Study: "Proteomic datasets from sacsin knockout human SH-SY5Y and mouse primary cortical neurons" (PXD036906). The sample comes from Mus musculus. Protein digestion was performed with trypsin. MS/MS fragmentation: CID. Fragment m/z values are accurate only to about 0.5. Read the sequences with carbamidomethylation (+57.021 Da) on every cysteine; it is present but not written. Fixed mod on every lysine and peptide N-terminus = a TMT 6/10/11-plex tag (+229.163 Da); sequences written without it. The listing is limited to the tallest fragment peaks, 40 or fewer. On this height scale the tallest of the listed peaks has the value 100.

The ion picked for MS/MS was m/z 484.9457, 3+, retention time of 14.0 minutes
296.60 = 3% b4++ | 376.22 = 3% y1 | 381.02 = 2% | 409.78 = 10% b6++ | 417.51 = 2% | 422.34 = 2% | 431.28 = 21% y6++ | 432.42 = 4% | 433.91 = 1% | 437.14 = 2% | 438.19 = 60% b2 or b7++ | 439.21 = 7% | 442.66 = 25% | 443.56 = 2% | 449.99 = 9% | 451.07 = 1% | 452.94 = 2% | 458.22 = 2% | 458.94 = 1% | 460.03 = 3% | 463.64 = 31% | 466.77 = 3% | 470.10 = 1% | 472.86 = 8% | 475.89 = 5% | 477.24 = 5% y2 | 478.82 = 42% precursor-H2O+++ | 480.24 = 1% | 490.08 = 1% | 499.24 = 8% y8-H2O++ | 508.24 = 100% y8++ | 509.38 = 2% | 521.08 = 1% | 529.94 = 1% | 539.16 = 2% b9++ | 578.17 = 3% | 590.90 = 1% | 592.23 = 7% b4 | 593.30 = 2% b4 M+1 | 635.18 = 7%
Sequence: AHPGPEGTTK 0.99
Matched intensity: 66%
Precursor neutral mass: 1451.815 Da
Order not shown by the fragments: A1-H2, P3-G4, P5-E6, G7-T8